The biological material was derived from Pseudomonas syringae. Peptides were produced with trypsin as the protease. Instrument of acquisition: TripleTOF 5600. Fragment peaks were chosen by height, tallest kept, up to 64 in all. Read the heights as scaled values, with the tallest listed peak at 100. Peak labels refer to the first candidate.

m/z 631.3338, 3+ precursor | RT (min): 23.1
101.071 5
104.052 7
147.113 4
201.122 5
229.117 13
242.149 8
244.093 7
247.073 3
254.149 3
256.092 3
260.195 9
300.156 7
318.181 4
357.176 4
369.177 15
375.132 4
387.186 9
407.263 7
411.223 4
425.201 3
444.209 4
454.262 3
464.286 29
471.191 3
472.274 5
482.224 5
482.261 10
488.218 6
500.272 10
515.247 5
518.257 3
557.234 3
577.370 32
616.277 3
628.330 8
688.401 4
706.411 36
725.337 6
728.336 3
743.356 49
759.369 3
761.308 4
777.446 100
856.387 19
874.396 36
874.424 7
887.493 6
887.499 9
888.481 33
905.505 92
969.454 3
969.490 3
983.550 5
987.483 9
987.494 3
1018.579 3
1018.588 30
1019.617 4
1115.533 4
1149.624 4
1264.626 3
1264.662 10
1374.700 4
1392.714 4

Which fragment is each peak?
y1 147.11, y2 260.20, y3 407.26, y4 464.29, y5 577.37, y6 706.41, y7 777.45, y8 905.51, y9 1018.59, y10 1149.62, y11 1264.66, y12 1392.71, b2 229.12, b3 300.16, b4 387.19, b5 500.27, b6 628.33, b7 743.36, b8 874.40, b9 987.48, b10 1115.53, y6-H2O 688.40, y8-H2O 887.50, y8-NH3 888.48, y12-H2O 1374.70, b4-H2O 369.18, b5-H2O 482.26, b7-H2O 725.34, b8-H2O 856.39, b9-H2O 969.45, a2 201.12, a5 472.27, internal IQ 242.15, internal QD 244.09, internal DM 247.07, internal LGF 318.18, internal IQD 357.18, internal QDM 375.13, internal SIQD 444.21, internal IQDM 488.22, imm. Q 101.07, imm. M 104.05

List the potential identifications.
- LDASIQDMLQAELGFLK 99%

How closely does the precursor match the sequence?
Calculation gives m/z 631.3326, hence an error of +1.8 ppm.